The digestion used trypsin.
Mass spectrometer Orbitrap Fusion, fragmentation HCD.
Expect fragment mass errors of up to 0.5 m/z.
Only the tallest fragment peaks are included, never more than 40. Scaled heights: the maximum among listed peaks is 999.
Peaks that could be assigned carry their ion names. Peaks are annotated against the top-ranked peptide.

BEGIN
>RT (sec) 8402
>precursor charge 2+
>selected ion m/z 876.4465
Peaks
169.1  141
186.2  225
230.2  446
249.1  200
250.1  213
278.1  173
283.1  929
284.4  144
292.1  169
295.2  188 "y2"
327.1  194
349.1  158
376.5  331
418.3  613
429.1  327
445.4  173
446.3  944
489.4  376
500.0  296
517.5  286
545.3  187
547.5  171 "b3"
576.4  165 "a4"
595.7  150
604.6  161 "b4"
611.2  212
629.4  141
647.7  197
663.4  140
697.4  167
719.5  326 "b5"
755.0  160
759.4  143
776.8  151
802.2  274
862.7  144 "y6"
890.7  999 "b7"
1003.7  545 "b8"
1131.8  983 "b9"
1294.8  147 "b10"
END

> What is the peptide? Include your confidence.
1. [TMT6plex]-FGIGDGNLQYYLY (prob. 99%)